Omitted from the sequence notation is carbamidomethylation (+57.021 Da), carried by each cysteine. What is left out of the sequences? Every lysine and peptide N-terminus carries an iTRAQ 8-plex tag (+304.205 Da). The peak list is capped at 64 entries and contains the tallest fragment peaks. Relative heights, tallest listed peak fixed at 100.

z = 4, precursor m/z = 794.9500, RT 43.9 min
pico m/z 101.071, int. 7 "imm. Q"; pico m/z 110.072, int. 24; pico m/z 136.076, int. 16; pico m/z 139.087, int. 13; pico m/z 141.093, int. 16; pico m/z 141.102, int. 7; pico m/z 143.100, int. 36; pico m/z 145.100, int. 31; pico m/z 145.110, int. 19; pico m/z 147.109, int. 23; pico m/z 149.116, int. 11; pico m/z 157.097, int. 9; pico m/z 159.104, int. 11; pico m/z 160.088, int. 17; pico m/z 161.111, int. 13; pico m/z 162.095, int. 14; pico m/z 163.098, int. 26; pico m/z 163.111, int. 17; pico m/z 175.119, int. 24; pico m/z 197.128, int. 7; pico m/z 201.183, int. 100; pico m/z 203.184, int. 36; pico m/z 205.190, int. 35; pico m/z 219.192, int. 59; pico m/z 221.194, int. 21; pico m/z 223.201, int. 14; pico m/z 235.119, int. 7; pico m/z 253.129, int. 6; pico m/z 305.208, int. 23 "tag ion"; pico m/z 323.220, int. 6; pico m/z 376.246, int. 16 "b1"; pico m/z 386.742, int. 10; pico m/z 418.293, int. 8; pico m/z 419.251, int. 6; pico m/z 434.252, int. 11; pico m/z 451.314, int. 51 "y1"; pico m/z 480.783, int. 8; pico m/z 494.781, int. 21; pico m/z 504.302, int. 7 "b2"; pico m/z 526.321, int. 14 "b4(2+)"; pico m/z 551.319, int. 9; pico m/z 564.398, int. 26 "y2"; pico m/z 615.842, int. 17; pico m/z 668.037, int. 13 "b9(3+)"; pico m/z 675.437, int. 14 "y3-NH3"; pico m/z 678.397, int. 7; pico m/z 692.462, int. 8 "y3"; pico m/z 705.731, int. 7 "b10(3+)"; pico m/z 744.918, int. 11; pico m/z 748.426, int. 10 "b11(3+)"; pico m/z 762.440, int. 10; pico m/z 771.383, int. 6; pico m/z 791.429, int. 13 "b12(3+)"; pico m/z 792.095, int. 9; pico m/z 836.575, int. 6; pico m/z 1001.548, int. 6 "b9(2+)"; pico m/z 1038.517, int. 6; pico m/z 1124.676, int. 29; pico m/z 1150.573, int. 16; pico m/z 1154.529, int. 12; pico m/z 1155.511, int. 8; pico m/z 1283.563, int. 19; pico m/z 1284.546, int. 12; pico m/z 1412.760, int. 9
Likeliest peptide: AQKDEEKMEIQEIQLK
How sure: 0.90
Modifications: only the fixed ones | Molecular formula: C111[13C]28H238N34[15N]4O42S | Calculated monoisotopic mass: 3175.8197 Da | Intensity explained: 20% | Bonds covered: 10 of 15 | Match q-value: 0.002 | Protein: Tropomyosin alpha-1 chain (TPM1, P09493) | Organism: Homo sapiens | Neutral mass: 3175.771 Da | Stretches of unproven order: K3-D4, E5-E9

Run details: Species sampled: Homo sapiens. Experimental condition: material: uterosacral ligament connective tissue. The protease used was trypsin. Mass spectrometer: Q Exactive.